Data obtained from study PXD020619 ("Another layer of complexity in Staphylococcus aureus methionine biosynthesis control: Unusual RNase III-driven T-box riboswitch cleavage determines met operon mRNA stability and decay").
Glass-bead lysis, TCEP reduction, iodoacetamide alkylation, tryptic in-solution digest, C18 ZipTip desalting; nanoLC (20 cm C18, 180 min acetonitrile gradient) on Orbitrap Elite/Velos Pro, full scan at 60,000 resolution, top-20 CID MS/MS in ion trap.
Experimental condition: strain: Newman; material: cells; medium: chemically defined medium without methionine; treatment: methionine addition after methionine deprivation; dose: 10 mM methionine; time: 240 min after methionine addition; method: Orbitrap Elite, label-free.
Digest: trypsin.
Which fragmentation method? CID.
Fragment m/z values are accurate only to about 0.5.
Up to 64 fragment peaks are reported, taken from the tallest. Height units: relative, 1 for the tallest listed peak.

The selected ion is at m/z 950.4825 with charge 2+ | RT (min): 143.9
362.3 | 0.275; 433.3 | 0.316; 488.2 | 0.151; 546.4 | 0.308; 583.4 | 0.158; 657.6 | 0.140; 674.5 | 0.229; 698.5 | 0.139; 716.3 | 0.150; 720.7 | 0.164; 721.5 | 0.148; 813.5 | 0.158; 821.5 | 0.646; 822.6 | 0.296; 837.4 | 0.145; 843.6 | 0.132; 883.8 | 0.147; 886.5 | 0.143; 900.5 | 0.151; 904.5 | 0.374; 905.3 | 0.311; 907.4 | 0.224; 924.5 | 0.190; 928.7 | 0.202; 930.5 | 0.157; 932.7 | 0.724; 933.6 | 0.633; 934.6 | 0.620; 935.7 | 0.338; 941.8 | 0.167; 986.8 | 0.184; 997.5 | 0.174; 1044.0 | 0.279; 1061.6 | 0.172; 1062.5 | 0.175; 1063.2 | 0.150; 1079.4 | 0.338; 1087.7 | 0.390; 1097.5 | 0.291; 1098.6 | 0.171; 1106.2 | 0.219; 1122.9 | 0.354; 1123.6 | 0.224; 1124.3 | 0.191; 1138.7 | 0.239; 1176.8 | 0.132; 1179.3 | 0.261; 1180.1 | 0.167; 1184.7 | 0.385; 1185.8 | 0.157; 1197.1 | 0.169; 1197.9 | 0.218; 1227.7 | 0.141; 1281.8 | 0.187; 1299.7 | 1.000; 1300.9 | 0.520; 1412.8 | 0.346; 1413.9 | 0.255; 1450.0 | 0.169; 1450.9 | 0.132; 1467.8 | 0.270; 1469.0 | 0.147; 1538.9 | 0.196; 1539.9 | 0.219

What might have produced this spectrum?
EINMLDSYLFQLATNK [99%]

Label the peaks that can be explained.
y3	362.3
y4	433.3
y5	546.4
y6	674.5
y7	821.5
y8	934.6
y9	1097.5
y10	1184.7
y11	1299.7
y12	1412.8
b4	488.2
b6	716.3
b12	1467.8
b13	1538.9
b5-H2O	583.4
b9-H2O	1061.6
b9-NH3	1062.5
prec-H2O++	941.8
y7 13C	822.6
y8 13C	935.7
y9 13C	1098.6
y10 13C	1185.8
y11 13C	1300.9
y12 13C	1413.9
b12 13C	1469.0
b13 13C	1539.9

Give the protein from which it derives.
Uncharacterized protein (NWMN_0752, A0A0H3KF72), residues 44 to 59.

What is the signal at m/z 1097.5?
The identity of the m/z 1097.5 peak is y9: the last 9 residues (YLFQLATNK), charge 1+.